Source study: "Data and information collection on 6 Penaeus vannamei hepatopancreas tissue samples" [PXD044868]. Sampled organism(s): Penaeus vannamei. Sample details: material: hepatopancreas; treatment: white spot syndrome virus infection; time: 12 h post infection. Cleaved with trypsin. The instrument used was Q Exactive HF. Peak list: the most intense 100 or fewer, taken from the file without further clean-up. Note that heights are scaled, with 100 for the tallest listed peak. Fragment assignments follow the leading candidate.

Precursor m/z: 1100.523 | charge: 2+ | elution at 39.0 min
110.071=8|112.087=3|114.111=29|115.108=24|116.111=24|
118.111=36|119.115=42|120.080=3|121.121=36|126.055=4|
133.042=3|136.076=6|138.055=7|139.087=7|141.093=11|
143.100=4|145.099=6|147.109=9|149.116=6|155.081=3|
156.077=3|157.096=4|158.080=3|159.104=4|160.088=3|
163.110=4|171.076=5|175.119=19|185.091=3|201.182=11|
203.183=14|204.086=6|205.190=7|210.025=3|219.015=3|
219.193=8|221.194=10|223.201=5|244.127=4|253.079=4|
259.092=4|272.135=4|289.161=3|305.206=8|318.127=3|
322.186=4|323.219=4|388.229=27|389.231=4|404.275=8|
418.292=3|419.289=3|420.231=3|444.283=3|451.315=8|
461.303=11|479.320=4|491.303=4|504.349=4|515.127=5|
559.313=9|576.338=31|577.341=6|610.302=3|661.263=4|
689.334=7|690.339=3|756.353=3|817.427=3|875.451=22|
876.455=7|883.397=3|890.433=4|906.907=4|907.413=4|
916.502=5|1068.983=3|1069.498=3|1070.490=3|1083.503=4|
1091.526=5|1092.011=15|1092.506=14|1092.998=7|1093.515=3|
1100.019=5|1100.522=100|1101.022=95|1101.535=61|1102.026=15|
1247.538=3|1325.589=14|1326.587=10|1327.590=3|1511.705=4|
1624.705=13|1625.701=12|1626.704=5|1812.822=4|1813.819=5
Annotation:
112.09 imm R-NH3
114.11 reporter ion
115.11 reporter ion
116.11 reporter ion
118.11 reporter ion
119.12 reporter ion
121.12 reporter ion
136.08 imm Y
175.12 y1
272.14 y2-NH3
289.16 y2
388.23 y3
389.23 y3 M+1
559.31 b2-NH3
576.34 b2
577.34 b2 M+1
610.30 b8 2+
689.33 y5
690.34 y5 M+1
756.35 b10 2+
875.45 b5
876.46 b5 M+1
906.91 b12 2+
907.41 b12 2+ M+1
1091.53 p-H2O 2+
1092.01 p-NH3 2+
1092.51 p-NH3 2+ M+1
1100.52 p 2+
1101.02 p 2+ M+1
1325.59 y10
1326.59 y10 M+1
1327.59 y10 M+2
1511.71 b10
1624.71 y13
1625.70 y13 M+1
1626.70 y13 M+2
1812.82 b12
1813.82 b12 M+1
Call: [+304.2054]-RDPSDNMVYEWDVNR (firm, 99%)
Chemical formula: C87[13C]7H142N27[15N]O31S; Monoisotopic mass: 2199.0322 Da; Explained intensity: 63%; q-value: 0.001; Source protein: Putative HIV Tat-specific factor 1-like (C7M84_003459, A0A3R7PV04); Measured neutral mass: 2199.031 Da; Residues the ladder does not order: R1-D2, P3-D5, N6-V8, Y9-E10, W11-D12